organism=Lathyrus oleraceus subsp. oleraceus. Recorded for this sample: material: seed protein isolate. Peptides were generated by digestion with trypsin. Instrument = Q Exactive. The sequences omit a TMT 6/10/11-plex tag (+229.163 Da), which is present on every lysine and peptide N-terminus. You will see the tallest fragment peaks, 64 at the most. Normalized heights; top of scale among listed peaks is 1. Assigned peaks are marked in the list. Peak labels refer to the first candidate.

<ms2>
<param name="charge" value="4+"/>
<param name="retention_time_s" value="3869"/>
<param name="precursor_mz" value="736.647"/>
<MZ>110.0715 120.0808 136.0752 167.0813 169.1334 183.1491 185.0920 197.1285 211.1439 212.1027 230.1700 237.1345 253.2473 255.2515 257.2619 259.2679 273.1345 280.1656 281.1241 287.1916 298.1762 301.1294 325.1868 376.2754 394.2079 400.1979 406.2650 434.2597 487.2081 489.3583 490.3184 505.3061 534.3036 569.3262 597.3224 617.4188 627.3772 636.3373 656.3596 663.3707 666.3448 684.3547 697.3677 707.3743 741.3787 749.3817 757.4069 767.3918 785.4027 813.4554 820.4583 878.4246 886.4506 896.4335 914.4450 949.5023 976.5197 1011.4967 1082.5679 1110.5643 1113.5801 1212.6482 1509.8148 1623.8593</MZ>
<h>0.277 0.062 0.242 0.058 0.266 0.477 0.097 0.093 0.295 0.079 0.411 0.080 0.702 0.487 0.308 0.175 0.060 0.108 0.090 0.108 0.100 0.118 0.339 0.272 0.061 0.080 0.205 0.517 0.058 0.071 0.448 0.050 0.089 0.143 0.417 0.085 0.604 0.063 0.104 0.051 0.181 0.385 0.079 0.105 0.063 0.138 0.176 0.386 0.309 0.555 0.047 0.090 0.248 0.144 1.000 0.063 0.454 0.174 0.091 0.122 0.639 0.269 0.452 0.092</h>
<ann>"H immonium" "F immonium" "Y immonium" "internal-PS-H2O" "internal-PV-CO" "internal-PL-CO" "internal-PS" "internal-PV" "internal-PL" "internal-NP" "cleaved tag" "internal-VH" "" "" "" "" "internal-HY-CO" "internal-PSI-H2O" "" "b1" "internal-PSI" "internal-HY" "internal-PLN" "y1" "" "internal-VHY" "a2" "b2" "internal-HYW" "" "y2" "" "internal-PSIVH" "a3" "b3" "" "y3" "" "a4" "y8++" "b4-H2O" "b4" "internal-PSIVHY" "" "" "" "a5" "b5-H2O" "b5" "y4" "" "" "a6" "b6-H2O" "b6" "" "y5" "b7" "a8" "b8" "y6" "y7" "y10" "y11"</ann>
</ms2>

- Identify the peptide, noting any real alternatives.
  GFYSTEPVPLNPSIVHYWHNK
Match confidence: secure

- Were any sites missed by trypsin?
  No, none.

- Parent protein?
  ATP-dependent 6-phosphofructokinase (PFK, A0A9D5AMG6, Pisum sativum), residues 132 to 152.

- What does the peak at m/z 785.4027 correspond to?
  m/z 785.4027 is due to b5, that is, the first 5 residues (GFYST), charge 1+.